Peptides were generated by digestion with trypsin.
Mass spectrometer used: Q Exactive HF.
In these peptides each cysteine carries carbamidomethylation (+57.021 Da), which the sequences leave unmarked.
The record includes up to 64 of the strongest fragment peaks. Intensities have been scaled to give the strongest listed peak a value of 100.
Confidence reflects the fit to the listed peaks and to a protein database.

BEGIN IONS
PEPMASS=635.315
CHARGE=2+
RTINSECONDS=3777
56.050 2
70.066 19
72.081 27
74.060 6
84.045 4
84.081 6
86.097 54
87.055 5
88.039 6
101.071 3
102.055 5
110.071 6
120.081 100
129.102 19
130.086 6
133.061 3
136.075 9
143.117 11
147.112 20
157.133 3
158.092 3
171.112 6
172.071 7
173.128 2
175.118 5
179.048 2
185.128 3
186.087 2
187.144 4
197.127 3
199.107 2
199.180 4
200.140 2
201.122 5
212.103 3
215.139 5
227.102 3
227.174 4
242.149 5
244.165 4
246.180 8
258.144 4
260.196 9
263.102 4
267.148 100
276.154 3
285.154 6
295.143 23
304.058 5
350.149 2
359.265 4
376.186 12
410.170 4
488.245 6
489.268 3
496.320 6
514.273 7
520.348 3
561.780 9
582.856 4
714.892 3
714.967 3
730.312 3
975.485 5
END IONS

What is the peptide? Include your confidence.
FFDSNYHIVK, 99%

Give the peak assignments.
147.11 (y1+); 246.18 (y2+); 359.27 (y3+); 496.32 (y4+); 975.49 (y8+); 488.25 (y8++); 561.78 (y9++); 295.14 (b2+); 410.17 (b3+); 129.10 (y1-H2O+); 130.09 (y1-NH3+); 267.15 (a2+); 263.10 (int(FD)); 72.08 (immonium V); 84.08 (immonium K-NH3); 86.10 (immonium L/I); 87.06 (immonium N); 88.04 (immonium D); 110.07 (immonium H); 120.08 (immonium F); 136.08 (immonium Y)